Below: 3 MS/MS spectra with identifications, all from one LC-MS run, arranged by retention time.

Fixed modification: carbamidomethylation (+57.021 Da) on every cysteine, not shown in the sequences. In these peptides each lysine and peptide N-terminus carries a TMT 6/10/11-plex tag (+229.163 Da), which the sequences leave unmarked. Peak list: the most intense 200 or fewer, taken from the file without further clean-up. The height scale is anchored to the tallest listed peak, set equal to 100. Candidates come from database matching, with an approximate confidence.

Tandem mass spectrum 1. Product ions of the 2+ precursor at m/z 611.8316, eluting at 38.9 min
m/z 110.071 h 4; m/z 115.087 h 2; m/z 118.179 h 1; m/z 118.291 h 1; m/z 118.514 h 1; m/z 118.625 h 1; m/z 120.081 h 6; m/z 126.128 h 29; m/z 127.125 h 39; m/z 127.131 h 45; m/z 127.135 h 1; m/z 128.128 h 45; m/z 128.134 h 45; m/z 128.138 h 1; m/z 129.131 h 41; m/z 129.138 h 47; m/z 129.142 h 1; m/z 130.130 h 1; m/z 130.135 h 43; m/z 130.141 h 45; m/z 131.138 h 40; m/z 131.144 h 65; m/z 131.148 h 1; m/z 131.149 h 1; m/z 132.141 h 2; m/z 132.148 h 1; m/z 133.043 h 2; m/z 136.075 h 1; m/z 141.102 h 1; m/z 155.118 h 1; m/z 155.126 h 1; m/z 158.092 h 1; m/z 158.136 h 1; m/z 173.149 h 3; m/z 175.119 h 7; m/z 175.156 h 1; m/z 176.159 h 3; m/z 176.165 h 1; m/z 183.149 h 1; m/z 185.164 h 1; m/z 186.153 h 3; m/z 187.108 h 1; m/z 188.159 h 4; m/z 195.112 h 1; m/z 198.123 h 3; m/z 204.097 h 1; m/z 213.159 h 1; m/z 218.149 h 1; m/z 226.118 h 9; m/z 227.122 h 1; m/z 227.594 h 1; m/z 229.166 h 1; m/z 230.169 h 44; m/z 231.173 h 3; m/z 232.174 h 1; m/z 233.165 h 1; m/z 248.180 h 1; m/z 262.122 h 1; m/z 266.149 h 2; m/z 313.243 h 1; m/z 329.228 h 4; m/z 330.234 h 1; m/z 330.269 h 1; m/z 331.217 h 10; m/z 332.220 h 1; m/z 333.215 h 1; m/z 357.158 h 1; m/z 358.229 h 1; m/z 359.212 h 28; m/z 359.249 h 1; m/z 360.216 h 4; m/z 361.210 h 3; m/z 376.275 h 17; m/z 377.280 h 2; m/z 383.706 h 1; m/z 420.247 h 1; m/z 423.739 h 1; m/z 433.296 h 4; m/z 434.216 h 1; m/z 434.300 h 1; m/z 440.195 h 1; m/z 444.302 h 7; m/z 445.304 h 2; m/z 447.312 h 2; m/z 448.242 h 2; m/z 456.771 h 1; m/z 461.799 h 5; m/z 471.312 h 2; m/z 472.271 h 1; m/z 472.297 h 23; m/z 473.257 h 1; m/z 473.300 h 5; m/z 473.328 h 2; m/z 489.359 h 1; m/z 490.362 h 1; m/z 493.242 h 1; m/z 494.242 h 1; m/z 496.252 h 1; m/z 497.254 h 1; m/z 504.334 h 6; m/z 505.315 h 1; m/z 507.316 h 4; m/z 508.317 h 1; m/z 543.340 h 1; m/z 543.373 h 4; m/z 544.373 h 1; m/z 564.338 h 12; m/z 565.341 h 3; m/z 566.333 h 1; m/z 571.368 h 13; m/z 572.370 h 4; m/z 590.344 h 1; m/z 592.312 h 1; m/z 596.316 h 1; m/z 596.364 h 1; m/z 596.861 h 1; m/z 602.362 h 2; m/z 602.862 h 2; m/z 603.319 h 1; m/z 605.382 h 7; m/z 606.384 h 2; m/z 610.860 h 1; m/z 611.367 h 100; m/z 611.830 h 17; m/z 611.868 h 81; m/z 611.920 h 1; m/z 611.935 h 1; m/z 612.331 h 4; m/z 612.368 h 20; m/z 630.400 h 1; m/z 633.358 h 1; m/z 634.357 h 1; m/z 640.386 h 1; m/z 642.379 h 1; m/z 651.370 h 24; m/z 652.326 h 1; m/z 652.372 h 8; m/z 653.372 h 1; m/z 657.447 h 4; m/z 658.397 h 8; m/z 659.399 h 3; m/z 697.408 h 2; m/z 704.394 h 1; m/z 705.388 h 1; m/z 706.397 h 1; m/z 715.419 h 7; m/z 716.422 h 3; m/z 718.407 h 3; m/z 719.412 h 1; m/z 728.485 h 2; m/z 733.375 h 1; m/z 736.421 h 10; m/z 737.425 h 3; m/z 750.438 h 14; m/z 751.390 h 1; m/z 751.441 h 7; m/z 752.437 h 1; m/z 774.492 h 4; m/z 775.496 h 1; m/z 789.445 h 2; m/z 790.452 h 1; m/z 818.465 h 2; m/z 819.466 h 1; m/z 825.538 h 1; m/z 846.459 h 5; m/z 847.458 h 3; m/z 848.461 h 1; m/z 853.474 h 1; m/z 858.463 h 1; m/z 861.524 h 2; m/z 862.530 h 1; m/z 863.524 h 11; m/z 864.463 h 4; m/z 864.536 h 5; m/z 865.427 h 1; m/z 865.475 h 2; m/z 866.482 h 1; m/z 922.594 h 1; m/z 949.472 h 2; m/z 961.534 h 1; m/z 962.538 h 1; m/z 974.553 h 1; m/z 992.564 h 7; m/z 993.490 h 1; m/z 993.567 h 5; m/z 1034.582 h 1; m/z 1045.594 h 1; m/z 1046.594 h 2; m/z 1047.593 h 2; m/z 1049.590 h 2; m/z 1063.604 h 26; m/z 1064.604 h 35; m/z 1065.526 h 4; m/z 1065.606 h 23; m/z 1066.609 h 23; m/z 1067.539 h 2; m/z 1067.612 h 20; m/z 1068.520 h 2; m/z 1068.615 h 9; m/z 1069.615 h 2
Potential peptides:
1) QNVFACVR: 0.90
Protein's organism: Mus musculus
Precursor neutral mass: 1221.649 Da
Matched peaks:
imm(F): 120.081
reporter: 126.128
reporter: 127.125
reporter: 127.131
reporter: 127.135
reporter: 128.128
reporter: 128.134
reporter: 128.138
reporter: 129.131
reporter: 129.138
reporter: 129.142
reporter: 130.130
reporter: 130.135
reporter: 130.141
reporter: 131.138
reporter: 131.144
reporter: 131.148
reporter: 131.149
imm(C(cam)): 133.043
y1-NH3: 158.092
y1: 175.119
tag ion: 230.169
tag ion iso1: 231.173
tag ion iso2: 232.174
b1: 358.229
y3: 434.216
b2: 472.271
a3: 543.340
parent-NH3 2+: 603.319
parent 2+: 611.830
y5: 652.326
b4: 718.407
b4 iso1: 719.412
y6: 751.390
b5: 789.445
b5 iso1: 790.452
y7: 865.427
b6: 949.472

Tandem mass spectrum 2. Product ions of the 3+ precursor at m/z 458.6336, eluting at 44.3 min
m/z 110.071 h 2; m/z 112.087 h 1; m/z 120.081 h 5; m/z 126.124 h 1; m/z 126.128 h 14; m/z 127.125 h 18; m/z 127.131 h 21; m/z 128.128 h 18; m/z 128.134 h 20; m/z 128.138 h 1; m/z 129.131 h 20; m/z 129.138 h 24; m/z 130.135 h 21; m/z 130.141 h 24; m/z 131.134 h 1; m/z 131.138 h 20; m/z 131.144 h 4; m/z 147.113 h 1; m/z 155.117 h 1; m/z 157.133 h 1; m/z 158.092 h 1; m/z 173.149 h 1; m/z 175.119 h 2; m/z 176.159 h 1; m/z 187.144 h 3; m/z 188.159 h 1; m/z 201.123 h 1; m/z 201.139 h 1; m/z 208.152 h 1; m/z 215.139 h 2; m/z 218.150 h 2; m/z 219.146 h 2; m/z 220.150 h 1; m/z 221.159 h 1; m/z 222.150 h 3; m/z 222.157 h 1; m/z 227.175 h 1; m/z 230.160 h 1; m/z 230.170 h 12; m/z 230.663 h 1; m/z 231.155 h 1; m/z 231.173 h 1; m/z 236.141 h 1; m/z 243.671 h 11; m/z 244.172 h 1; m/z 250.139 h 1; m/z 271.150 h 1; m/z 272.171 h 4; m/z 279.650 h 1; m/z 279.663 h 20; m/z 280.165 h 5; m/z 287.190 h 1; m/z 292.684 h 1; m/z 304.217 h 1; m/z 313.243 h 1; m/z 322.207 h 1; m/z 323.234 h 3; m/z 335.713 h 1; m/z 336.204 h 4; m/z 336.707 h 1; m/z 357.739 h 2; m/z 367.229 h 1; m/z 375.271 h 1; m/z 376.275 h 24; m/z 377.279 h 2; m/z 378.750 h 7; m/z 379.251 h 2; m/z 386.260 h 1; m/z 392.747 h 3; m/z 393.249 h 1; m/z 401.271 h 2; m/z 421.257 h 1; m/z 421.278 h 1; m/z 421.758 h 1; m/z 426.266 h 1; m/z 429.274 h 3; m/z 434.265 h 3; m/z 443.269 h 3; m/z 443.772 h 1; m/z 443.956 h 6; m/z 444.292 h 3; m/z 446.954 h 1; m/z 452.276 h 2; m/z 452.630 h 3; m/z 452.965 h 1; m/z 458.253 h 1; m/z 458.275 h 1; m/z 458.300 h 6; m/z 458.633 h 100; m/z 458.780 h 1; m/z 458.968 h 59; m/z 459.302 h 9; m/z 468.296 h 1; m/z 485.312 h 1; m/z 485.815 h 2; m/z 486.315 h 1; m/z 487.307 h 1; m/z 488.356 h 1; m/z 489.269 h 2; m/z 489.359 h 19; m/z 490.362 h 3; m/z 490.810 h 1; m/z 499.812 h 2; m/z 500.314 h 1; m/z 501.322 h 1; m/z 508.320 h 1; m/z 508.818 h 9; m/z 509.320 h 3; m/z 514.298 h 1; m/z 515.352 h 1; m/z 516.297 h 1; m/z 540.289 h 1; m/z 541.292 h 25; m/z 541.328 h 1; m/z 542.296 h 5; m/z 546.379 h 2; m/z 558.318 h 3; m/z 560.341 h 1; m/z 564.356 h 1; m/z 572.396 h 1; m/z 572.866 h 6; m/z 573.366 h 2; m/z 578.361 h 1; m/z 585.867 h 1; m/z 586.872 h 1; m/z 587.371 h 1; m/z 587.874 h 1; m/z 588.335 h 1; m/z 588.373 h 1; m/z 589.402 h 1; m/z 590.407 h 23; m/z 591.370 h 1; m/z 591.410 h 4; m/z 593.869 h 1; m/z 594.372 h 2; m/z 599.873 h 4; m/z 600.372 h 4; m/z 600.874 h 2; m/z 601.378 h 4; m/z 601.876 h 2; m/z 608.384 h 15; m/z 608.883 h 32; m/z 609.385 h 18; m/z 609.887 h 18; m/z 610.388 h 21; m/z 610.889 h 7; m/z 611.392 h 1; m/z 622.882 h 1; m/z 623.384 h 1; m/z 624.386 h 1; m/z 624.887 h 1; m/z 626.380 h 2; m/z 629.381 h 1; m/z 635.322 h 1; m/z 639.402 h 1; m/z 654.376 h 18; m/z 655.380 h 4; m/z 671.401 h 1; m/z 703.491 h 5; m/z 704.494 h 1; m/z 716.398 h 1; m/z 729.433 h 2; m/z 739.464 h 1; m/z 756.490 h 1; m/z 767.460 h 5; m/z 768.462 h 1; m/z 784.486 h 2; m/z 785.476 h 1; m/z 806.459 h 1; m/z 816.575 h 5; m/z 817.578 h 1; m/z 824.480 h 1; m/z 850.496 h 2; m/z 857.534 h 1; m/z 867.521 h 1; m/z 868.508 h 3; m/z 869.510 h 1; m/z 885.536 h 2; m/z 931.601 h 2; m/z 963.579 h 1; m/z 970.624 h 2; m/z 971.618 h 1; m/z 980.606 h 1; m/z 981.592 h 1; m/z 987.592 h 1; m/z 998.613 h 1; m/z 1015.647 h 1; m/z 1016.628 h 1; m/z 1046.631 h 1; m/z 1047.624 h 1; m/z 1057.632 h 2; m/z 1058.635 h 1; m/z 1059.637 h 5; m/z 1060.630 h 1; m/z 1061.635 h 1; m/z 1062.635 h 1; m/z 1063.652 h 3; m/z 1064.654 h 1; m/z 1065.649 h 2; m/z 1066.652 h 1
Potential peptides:
1) GRDLLTLK: 0.99
Protein's organism: Mus musculus
Precursor neutral mass: 1372.879 Da
Matched peaks:
imm(R-NH3): 112.087
reporter: 126.124
reporter: 126.128
reporter: 127.125
reporter: 127.131
reporter: 128.128
reporter: 128.134
reporter: 128.138
reporter: 129.131
reporter: 129.138
reporter: 130.135
reporter: 130.141
reporter: 131.134
reporter: 131.138
reporter: 131.144
LT-CO internal: 187.144
LT internal: 215.139
b2 2+: 222.150
LL internal: 227.175
tag ion: 230.170
tag ion iso1: 231.173
b3-NH3 2+: 271.150
b3 2+: 279.663
b3 2+ iso1: 280.165
b1: 287.190
b4 2+: 336.204
b4 2+ iso1: 336.707
y1: 376.275
y1 iso1: 377.279
b5 2+: 392.747
b5 2+ iso1: 393.249
b2-NH3: 426.266
b6-H2O 2+: 434.265
b6 2+: 443.269
b6 2+ iso1: 443.772
parent-H2O 3+: 452.630
parent-H2O 3+ iso1: 452.965
parent 3+: 458.633
parent 3+ iso1: 458.968
parent 3+ iso2: 459.302
y2: 489.359
y2 iso1: 490.362
b7-H2O 2+: 490.810
b7 2+: 499.812
b7 2+ iso1: 500.314
b3-NH3: 541.292
b3-NH3 iso1: 542.296
b3: 558.318
y3-H2O: 572.396
y3: 590.407
y3 iso1: 591.410
b4-NH3: 654.376
b4-NH3 iso1: 655.380
b4: 671.401
y4: 703.491
y4 iso1: 704.494
a5: 756.490
b5-NH3: 767.460
b5-NH3 iso1: 768.462
b5: 784.486
y5: 816.575
y5 iso1: 817.578
a6: 857.534
b6-H2O: 867.521
b6-NH3: 868.508
b6-NH3 iso1: 869.510
b6: 885.536
y6: 931.601
a7: 970.624
b7-H2O: 980.606
b7-NH3: 981.592
b7: 998.613

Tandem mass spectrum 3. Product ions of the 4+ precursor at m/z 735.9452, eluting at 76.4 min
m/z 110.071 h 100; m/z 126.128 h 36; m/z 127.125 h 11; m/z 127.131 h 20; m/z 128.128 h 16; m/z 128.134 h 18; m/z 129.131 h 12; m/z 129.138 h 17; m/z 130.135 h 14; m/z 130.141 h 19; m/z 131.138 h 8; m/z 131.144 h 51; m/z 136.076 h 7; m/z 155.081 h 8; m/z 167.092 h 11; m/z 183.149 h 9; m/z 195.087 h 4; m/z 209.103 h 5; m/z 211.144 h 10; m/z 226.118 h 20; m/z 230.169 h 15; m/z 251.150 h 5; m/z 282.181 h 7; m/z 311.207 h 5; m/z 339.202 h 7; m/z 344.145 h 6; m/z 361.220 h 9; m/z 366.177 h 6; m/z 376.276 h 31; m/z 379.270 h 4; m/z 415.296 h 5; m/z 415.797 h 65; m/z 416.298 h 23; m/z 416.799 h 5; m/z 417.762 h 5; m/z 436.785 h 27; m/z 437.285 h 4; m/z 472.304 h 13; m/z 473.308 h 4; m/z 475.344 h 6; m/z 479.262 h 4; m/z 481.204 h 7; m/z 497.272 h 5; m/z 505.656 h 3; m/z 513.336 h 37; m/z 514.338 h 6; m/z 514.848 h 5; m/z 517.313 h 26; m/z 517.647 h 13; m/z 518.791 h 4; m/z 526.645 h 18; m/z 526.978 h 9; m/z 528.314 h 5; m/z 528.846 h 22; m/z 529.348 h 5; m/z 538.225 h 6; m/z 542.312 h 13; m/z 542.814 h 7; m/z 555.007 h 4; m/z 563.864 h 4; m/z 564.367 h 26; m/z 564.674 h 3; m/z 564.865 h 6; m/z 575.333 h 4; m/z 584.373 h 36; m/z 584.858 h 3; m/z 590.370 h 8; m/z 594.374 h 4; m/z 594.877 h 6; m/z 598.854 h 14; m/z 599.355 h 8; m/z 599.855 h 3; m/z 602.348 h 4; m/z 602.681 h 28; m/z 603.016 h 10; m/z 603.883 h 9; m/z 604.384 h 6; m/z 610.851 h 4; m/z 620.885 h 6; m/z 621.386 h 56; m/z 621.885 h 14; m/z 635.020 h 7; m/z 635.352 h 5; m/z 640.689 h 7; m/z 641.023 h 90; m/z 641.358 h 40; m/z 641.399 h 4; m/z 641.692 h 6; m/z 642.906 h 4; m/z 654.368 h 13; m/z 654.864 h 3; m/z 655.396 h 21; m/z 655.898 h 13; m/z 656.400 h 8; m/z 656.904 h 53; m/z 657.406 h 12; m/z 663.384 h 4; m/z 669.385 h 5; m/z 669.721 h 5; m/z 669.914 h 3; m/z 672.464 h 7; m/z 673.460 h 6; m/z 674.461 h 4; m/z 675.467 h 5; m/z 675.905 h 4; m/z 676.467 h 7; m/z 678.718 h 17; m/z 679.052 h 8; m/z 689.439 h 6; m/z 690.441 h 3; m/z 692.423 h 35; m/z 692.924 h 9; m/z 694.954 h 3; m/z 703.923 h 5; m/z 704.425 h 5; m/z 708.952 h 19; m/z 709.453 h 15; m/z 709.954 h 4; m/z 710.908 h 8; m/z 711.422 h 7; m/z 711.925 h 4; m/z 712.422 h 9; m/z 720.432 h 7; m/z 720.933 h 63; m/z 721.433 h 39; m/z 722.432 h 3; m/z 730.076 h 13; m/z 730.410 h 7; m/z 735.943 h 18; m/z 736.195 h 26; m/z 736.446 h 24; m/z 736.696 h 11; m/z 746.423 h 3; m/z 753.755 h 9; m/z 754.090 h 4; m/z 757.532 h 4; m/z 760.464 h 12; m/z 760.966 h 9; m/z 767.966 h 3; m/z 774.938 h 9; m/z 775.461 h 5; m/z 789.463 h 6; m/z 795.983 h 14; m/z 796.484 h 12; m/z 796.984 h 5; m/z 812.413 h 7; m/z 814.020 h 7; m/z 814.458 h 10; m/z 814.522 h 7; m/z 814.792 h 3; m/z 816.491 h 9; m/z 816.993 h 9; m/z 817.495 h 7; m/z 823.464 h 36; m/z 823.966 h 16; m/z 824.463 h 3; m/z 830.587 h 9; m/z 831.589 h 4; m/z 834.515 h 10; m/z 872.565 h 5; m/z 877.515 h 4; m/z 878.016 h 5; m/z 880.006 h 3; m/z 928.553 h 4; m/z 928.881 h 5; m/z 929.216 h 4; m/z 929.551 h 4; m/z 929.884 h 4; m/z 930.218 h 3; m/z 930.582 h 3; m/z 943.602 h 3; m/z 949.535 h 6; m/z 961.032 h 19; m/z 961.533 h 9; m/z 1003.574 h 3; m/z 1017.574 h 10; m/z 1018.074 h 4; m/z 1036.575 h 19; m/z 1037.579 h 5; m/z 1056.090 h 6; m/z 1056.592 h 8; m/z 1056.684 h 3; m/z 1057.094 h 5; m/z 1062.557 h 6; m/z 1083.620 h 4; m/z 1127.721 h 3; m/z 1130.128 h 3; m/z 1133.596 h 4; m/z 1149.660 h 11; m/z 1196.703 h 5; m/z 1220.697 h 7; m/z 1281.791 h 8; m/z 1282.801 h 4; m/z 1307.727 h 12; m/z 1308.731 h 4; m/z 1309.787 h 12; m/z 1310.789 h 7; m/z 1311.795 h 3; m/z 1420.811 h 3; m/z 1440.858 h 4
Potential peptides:
1) MLRPLNELLPLAYIEDPKK: 0.99
Protein's organism: Mus musculus
Precursor neutral mass: 2939.752 Da
Matched peaks:
reporter: 126.128
reporter: 127.125
reporter: 127.131
reporter: 128.128
reporter: 128.134
reporter: 129.131
reporter: 129.138
reporter: 130.135
reporter: 130.141
reporter: 131.138
reporter: 131.144
imm(Y): 136.076
tag ion: 230.169
y1: 376.276
y3 2+: 415.797
y3 2+ iso1: 416.298
y3 2+ iso2: 416.799
b7 2+: 542.312
b7 2+ iso1: 542.814
y6 2+: 594.374
b8 2+: 598.854
b8 2+ iso1: 599.355
b8 2+ iso2: 599.855
b9 2+: 655.396
b9 2+ iso1: 655.898
b9 2+ iso2: 656.400
y7 2+: 675.905
b10 2+: 703.923
b10 2+ iso1: 704.425
y8 2+: 711.422
y8 2+ iso1: 711.925
parent 4+: 735.943
parent 4+ iso1: 736.195
parent 4+ iso2: 736.446
parent 4+ iso3: 736.696
b11 2+: 760.464
b11 2+ iso1: 760.966
y9 2+: 767.966
b12 2+: 795.983
b12 2+ iso1: 796.484
b12 2+ iso2: 796.984
y10 2+: 816.491
y10 2+ iso1: 816.993
y10 2+ iso2: 817.495
y3: 830.587
y3 iso1: 831.589
b13 2+: 877.515
b13 2+ iso1: 878.016
b16 2+: 1056.090
b16 2+ iso1: 1056.592
b16 2+ iso2: 1057.094
b7: 1083.620
b8: 1196.703
a9: 1281.791
a9 iso1: 1282.801
b9: 1309.787
b9 iso1: 1310.789
b9 iso2: 1311.795
Likely also present: KVADALANAAGHLDDLPGALSALSDLHAHK, charge 5, m/z 736.62; its peaks: y2 513.336, y3 584.373, y4 721.433, b3 757.532, y5 834.515, b4 872.565, b5 943.602, y6 949.535, y7 1036.575, b6 1056.684, b7 1127.721, y8 1149.660, y9 1220.697, y10 1307.727, y11 1420.811, b11 1440.858

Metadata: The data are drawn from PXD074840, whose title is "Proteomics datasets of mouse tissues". Source species: Mus musculus. Sample conditions: strain: C57BL/6N; sex: male and female mixed in TMT set. Digestion was done with trypsin. How were the spectra acquired? On Orbitrap Exploris 240, using HCD.